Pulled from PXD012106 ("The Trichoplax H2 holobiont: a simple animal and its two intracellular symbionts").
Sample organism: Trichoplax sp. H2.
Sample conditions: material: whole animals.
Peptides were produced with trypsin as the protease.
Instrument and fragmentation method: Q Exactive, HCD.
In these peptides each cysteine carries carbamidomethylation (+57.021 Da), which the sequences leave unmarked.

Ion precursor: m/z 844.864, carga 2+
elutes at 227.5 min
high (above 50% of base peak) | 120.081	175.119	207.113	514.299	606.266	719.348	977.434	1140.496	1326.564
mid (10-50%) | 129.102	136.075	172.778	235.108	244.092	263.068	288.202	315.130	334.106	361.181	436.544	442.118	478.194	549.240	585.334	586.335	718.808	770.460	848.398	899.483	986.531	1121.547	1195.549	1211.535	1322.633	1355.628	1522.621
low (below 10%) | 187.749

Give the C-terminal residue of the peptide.
It is arginine (R).

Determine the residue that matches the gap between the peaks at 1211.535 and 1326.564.
A gap of 115.029 fits aspartate (D), residue mass 115.027.

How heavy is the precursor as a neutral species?
Computed: 1687.713 Da. Method: (m/z − 1.00728) × 2.

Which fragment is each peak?
- 175.12: y1 +R
- 361.18: y3 +GE
- 606.27: y6 +GGM
- 719.35: y7 +L
- 848.40: y8 +E
- 977.43: y9 +E
- 1211.54: y11 +AY
- 1326.56: y12 +D
- 235.11: b2 +SF
- 478.19: b4 +QD
- 1140.50: b10
- 718.81: y13-H2O++
- 207.11: a2
- 244.09: internal QD
- 315.13: internal QDA
- 120.08: Imm-F
- 136.08: Imm-Y

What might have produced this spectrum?
1. SFQDAYEELGGMGER | near certain